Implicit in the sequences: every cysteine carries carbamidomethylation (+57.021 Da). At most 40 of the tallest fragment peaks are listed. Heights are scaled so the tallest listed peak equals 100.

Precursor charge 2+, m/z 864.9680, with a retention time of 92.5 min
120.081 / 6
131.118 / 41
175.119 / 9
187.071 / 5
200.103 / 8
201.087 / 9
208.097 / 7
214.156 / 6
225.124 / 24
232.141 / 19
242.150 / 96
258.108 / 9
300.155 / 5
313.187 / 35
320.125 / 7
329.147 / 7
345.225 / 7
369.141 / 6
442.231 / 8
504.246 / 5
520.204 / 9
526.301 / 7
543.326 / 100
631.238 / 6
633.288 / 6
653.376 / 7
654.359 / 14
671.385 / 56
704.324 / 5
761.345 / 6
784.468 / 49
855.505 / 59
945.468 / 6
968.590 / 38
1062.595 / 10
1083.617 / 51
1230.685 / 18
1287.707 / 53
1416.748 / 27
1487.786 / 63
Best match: LQAEGFDLAIQPTLGR, probability 99%
Molecular formula: C77H125N21O24; Calculated monoisotopic mass: 1727.9206 Da; Source protein: Phosphoserine phosphatase (Pden_0812, A1B080); Residues: 59-74; Precursor neutral mass: 1727.921 Da; Order not shown by the fragments: L1-Q2, P12-T13
Annotated peaks:
120.081 / 6 = immonium F
131.118 / 41 = ?
175.119 / 9 = y(1)
187.071 / 5 = int. EG
200.103 / 8 = int. QA
201.087 / 9 = int. AE
208.097 / 7 = ?
214.156 / 6 = a(2)
225.124 / 24 = b(2)-NH3
232.141 / 19 = y(2)
242.150 / 96 = b(2)
258.108 / 9 = int. AEG
300.155 / 5 = int. DLA
313.187 / 35 = b(3)
320.125 / 7 = int. GFD
329.147 / 7 = int. QAE
345.225 / 7 = y(3)
369.141 / 6 = ?
442.231 / 8 = b(4)
504.246 / 5 = ?
520.204 / 9 = ?
526.301 / 7 = y(5)-NH3
543.326 / 100 = y(5)
631.238 / 6 = ?
633.288 / 6 = ?
653.376 / 7 = y(6)-H2O
654.359 / 14 = y(6)-NH3
671.385 / 56 = y(6)
704.324 / 5 = ?
761.345 / 6 = b(7)
784.468 / 49 = y(7)
855.505 / 59 = y(8)
945.468 / 6 = b(9)
968.590 / 38 = y(9)
1062.595 / 10 = ?
1083.617 / 51 = y(10)
1230.685 / 18 = y(11)
1287.707 / 53 = y(12)
1416.748 / 27 = y(13)
1487.786 / 63 = y(14)

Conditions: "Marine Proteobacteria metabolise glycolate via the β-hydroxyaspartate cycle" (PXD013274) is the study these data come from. The sample was obtained from Paracoccus denitrificans PD1222. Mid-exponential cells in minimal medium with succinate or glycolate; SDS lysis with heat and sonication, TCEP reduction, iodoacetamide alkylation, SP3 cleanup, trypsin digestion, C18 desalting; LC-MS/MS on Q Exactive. Experimental condition: strain: PD1222; material: cells; time: mid-exponential phase; extract: SDS lysate, tryptic peptides (SP3). Proteins were cut into peptides with trypsin. Instrument: Q Exactive.